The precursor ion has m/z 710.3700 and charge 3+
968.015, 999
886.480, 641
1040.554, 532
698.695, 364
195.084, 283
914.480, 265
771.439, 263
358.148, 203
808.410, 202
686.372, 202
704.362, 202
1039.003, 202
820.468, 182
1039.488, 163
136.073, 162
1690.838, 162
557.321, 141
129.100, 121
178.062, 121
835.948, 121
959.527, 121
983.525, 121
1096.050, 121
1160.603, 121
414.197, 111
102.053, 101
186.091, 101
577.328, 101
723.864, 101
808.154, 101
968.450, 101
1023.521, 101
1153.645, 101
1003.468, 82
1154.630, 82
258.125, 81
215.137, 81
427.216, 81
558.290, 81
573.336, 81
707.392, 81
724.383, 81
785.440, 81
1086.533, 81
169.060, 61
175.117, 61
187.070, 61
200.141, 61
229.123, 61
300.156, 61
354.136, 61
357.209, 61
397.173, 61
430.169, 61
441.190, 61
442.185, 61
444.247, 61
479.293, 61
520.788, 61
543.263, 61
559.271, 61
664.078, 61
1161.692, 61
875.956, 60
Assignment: GHYTEGAELVDSVLEVVRR
Assignment confidence: very likely, 90%
Molecular formula: C92H149N27O31 | Calculated mass: 2128.0913 Da | Error: -1.5 ppm | Share of listed intensity explained: 41% | Backbone bonds with an ion: 7 of 18 | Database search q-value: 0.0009 | Order not shown by the fragments: G1-H2, G6-A7, E8-D11, S12-R18
Matched peaks:
- 968.02: y17(2+)
- 886.48: y16(2+)
- 195.08: b2
- 771.44: y14(2+)
- 358.15: b3
- 704.36: precursor-H2O(3+)
- 1039.49: b10-H2O
- 136.07: imm. Y
- 835.95: y15(2+)
- 102.05: imm. E
- 577.33: y10-H2O(2+)
- 1153.65: y10-H2O
- 1154.63: y10-NH3
- 707.39: y12(2+)
- 175.12: y1
- 441.19: b4-H2O
- 479.29: y8(2+)

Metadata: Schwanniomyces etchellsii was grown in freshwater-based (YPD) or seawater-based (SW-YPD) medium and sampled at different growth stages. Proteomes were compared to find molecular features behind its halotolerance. Sample conditions: organism: Schwanniomyces etchellsii; strain: CECT 11406; material: yeast cells. Peptides were generated by digestion with trypsin. Acquired on TripleTOF 6600+.